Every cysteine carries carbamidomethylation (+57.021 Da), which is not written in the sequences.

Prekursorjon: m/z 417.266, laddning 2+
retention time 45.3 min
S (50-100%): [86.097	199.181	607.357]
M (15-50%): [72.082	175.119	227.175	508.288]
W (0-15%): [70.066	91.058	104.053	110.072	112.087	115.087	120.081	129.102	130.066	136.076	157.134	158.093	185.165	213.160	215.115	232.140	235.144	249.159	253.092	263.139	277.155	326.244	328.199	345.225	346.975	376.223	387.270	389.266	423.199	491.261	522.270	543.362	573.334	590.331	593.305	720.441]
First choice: LLVYLGR [confident, 99%]
Formula: C40H68N10O9; Theoretical neutral mass: 832.5171 Da; Explained intensity: 87%; Bond coverage: 6 of 6; Protein's organism: Frankia alni
Labelled peaks: 86.10 -> L/I immonium; 199.18 -> a2+; 607.36 -> y5+; 508.29 -> y4+; 227.18 -> b2+; 175.12 -> y1+; 72.08 -> V immonium; 345.23 -> y3+; 263.14 -> int VY; 136.08 -> Y immonium; 235.14 -> int VY-CO; 185.17 -> int LV-CO; 328.20 -> y3-NH3+; 232.14 -> y2+; 215.12 -> y2-NH3+; 720.44 -> y6+; 158.09 -> y1-NH3+; 112.09 -> R-NH3 immonium; 249.16 -> int YL-CO; 213.16 -> int LV; 376.22 -> int LVY; 491.26 -> y4-NH3+; 277.16 -> int YL; 590.33 -> y5-NH3+; 326.24 -> b3+
Probably mixed in: HDAVVALGVVIR, 3+, precursor 416.92. Ions: 253.09 -> b2+; 387.27 -> y3+; 423.20 -> b4+; 522.27 -> b5+; 543.36 -> y5+; 593.31 -> b6+

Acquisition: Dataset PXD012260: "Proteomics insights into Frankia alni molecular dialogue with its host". This sample is of Frankia alni ACN14a origin. Recorded for this sample: strain: ACN14a. Protein digestion was performed with trypsin. The measurements were made on Q Exactive.